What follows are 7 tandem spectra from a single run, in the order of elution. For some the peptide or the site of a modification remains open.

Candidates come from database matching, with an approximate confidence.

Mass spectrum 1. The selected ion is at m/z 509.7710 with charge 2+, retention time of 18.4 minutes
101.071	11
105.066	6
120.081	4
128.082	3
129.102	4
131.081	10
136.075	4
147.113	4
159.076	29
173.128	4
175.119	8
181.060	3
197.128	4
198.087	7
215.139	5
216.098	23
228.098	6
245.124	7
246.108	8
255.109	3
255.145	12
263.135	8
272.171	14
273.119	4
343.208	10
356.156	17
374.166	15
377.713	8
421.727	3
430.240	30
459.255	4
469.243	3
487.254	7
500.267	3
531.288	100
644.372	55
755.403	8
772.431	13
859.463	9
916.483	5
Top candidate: TGSQITSAPR as its M+1 isotope (confidence 99%)
Mods: none | Order not shown by the fragments: none
Marked peaks:
101.071	11	imm(Q)
105.066	6	?
120.081	4	?
128.082	3	?
129.102	4	?
131.081	10	a2
136.075	4	?
147.113	4	?
159.076	29	b2
173.128	4	?
175.119	8	y1
181.060	3	?
197.128	4	IT-H2O internal
198.087	7	SQ-H2O internal
215.139	5	IT internal
216.098	23	SQ internal
228.098	6	b3-H2O
245.124	7	?
246.108	8	b3
255.109	3	GSQ-H2O internal
255.145	12	y2-NH3
263.135	8	?
272.171	14	y2
273.119	4	GSQ internal
343.208	10	y3
356.156	17	b4-H2O
374.166	15	b4
377.713	8	y7-H2O(2+)
421.727	3	?
430.240	30	y4
459.255	4	a5
469.243	3	b5-H2O
487.254	7	b5
500.267	3	parent-H2O(2+)
531.288	100	y5
644.372	55	y6
755.403	8	y7-NH3
772.431	13	y7
859.463	9	y8
916.483	5	y9

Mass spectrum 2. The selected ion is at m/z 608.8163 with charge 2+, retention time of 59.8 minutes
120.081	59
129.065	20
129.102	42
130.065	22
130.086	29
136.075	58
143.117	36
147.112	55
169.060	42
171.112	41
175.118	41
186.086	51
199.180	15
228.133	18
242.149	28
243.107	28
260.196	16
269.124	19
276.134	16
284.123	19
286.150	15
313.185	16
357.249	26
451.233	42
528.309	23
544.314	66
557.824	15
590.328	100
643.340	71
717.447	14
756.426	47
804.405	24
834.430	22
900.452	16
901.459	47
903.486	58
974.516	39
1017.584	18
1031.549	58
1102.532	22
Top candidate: GQGAFLN(+0.98)GNPIK (confidence 90%)
Mods: deamidation on N7 | Order not shown by the fragments: G1-Q2, G8-N9
Marked peaks:
120.081	59	imm(F)
129.065	20	GA internal
129.102	42	y1-H2O
130.065	22	?
130.086	29	y1-NH3
136.075	58	?
143.117	36	?
147.112	55	y1
169.060	42	b2-NH3
171.112	41	?
175.118	41	?
186.086	51	b2
199.180	15	?
228.133	18	?
242.149	28	?
243.107	28	b3
260.196	16	y2
269.124	19	GNP internal
276.134	16	GAF internal
284.123	19	?
286.150	15	?
313.185	16	?
357.249	26	y3
451.233	42	?
528.309	23	y5
544.314	66	?
557.824	15	?
590.328	100	?
643.340	71	y6
717.447	14	?
756.426	47	y7
804.405	24	?
834.430	22	?
900.452	16	?
901.459	47	?
903.486	58	y8
974.516	39	y9
1017.584	18	?
1031.549	58	y10
1102.532	22	?

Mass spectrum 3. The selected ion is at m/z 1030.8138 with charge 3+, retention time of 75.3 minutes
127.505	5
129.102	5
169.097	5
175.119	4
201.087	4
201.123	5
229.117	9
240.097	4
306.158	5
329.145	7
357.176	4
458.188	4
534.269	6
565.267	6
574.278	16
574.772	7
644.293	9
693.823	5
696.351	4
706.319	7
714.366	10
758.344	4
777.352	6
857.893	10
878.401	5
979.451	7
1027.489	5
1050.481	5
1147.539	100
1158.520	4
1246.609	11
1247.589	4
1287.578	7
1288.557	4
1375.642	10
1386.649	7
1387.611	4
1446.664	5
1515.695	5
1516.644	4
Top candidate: EVVKEEPSEMEVEQAEVPATTAGDVEMR as its M+1 isotope (confidence 99%)
Mods: none | Order not shown by the fragments: E1-V2, V3-E6, P7-E9, G23-D24, V25-E26
Marked peaks:
127.505	5	?
129.102	5	?
169.097	5	PA internal
175.119	4	y1
201.087	4	AE internal
201.123	5	a2
229.117	9	b2
240.097	4	?
306.158	5	y2
329.145	7	EQA internal
357.176	4	VEQ internal
458.188	4	EQAE internal
534.269	6	y4
565.267	6	y11-H2O(2+)
574.278	16	y11(2+)
574.772	7	?
644.293	9	b11(2+)
693.823	5	b12(2+)
696.351	4	b6-H2O
706.319	7	y6
714.366	10	b6
758.344	4	b13(2+)
777.352	6	y7
857.893	10	b15(2+)
878.401	5	y8
979.451	7	y9
1027.489	5	b9
1050.481	5	y10
1147.539	100	y11
1158.520	4	b10
1246.609	11	y12
1247.589	4	?
1287.578	7	b11
1288.557	4	?
1375.642	10	y13
1386.649	7	b12
1387.611	4	?
1446.664	5	y14
1515.695	5	b13
1516.644	4	?

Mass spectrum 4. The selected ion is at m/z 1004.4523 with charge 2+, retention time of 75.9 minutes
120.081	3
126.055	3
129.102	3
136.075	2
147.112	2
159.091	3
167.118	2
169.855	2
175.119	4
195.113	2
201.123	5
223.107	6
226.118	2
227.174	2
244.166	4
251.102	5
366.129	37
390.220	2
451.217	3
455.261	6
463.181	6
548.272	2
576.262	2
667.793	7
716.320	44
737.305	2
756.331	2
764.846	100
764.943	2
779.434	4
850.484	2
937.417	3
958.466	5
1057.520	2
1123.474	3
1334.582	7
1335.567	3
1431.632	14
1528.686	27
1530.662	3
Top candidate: SYDIPPPNGESLAMC(+57.02)AER as its M+1 isotope (confidence 99%)
Mods: carbamidomethylation on C15 | Order not shown by the fragments: S1-Y2, P7-E10, S11-L12, A13-E17
Marked peaks:
120.081	3	?
126.055	3	?
129.102	3	?
136.075	2	imm(Y)
147.112	2	?
159.091	3	?
167.118	2	PP-CO internal
169.855	2	?
175.119	4	y1
195.113	2	PP internal
201.123	5	SL internal
223.107	6	a2
226.118	2	?
227.174	2	?
244.166	4	?
251.102	5	b2
366.129	37	b3
390.220	2	?
451.217	3	?
455.261	6	?
463.181	6	?
548.272	2	a5
576.262	2	b5
667.793	7	y12(2+)
716.320	44	y13(2+)
737.305	2	y6
756.331	2	y14-NH3(2+)
764.846	100	y14(2+)
764.943	2	?
779.434	4	?
850.484	2	?
937.417	3	y8
958.466	5	?
1057.520	2	?
1123.474	3	?
1334.582	7	y12
1335.567	3	?
1431.632	14	y13
1528.686	27	y14
1530.662	3	?

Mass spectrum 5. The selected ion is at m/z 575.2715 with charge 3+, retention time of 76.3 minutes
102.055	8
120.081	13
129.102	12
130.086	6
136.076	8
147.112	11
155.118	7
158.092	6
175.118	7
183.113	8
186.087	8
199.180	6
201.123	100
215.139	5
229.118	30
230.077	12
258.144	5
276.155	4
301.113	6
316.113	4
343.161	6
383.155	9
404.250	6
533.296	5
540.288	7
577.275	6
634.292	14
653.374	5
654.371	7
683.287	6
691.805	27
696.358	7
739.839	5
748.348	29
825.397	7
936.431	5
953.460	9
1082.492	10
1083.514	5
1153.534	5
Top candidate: VEEVNNERQQEALK with a potassium ion in place of a proton (+37.956 Da) (unlocalised) (confidence 40%)
Marked peaks:
102.055	8	imm(E)
120.081	13	?
129.102	12	y1-H2O
130.086	6	y1-NH3
136.076	8	?
147.112	11	y1
155.118	7	?
158.092	6	?
175.118	7	?
183.113	8	?
186.087	8	?
199.180	6	?
201.123	100	a2
215.139	5	?
229.118	30	b2
230.077	12	?
258.144	5	?
276.155	4	?
301.113	6	?
316.113	4	?
343.161	6	EVN internal
383.155	9	?
404.250	6	?
533.296	5	?
540.288	7	?
577.275	6	y9(2+)
634.292	14	y10(2+)
653.374	5	?
654.371	7	?
683.287	6	?
691.805	27	?
696.358	7	?
739.839	5	y12-NH3(2+)
748.348	29	y12(2+)
825.397	7	?
936.431	5	?
953.460	9	?
1082.492	10	?
1083.514	5	?
1153.534	5	y9

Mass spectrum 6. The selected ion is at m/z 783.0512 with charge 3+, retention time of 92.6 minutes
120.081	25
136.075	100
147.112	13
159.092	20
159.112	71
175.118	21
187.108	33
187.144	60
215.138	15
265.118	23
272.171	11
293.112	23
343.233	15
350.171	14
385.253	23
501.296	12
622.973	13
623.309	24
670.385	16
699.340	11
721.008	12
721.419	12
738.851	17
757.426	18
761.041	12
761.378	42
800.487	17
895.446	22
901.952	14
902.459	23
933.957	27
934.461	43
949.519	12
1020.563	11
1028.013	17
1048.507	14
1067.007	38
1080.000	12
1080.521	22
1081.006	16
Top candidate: TIDDIEALPTPSEWSGIDIPR plus a sodium ion in place of a proton (+21.982 Da), site not determined (confidence 40%)
Marked peaks:
120.081	25	?
136.075	100	?
147.112	13	?
159.092	20	imm(W)
159.112	71	?
175.118	21	y1
187.108	33	?
187.144	60	a2
215.138	15	b2
265.118	23	?
272.171	11	y2
293.112	23	?
343.233	15	?
350.171	14	?
385.253	23	y3
501.296	12	?
622.973	13	?
623.309	24	?
670.385	16	y6
699.340	11	?
721.008	12	?
721.419	12	?
738.851	17	?
757.426	18	y7
761.041	12	?
761.378	42	?
800.487	17	?
895.446	22	y16(2+)
901.952	14	?
902.459	23	?
933.957	27	?
934.461	43	?
949.519	12	?
1020.563	11	?
1028.013	17	?
1048.507	14	?
1067.007	38	y19(2+)
1080.000	12	?
1080.521	22	?
1081.006	16	?

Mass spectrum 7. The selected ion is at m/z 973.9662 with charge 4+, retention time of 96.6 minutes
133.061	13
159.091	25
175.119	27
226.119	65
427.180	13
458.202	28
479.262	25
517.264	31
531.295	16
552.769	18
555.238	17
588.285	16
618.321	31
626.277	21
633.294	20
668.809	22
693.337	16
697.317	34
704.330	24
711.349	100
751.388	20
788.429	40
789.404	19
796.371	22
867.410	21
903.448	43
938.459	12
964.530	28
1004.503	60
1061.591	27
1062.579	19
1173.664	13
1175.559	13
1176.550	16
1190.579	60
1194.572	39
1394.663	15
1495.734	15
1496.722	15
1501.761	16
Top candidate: unidentified

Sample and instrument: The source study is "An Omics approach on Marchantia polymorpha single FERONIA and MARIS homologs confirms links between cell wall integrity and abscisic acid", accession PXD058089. Sample species: Marchantia polymorpha. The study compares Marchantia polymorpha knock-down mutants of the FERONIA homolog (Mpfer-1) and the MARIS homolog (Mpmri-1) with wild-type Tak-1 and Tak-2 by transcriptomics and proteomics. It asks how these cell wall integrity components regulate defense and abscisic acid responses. Sample details: run type: fraction series; material: thallus with rhizoids; pooled conditions: Tak-1, Tak-2, Mpfer-1, Mpmri-1; extract: strong cation exchange fractionation; fraction: SCX fraction 5. The protease here was trypsin. Peptides were fragmented with HCD and the spectra were recorded on Q Exactive Plus.